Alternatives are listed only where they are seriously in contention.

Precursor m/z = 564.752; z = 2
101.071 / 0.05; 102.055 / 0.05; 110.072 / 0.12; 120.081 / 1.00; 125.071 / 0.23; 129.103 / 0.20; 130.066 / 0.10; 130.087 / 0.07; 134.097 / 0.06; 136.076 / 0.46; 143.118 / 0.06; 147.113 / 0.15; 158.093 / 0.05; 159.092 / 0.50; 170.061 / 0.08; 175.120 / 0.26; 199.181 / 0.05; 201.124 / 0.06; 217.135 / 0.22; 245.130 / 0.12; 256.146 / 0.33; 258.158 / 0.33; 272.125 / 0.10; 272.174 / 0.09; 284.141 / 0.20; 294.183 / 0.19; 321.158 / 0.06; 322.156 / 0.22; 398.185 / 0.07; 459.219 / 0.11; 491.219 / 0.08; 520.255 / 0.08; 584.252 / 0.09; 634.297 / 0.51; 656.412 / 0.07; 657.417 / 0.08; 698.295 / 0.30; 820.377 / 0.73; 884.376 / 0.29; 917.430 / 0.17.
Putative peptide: FPWNFDM(+15.99)R (prob. 99%)
Theoretical neutral mass: 1127.4859 Da | Matched intensity: 64% | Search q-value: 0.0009 | Precursor neutral mass: 1127.489 Da
Ion assignments:
120.081  imm(F)
158.093  y1-NH3
159.092  imm(W)
175.120  y1
217.135  a2
245.130  b2
258.158  y2-CH4SO
322.156  y2
398.185  int. PWN
459.219  y7-CH4SO^2
491.219  y7^2
520.255  y4-CH4SO
584.252  y4
634.297  y5-CH4SO
698.295  y5
820.377  y6-CH4SO
884.376  y6
917.430  y7-CH4SO

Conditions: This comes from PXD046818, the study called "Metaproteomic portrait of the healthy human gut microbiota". Sample conditions: organism: human gut metagenome; material: feces; clinical group: healthy. The proteins were cleaved with trypsin. The measurements used orbitrap as the mass spectrometer and HCD for fragmentation.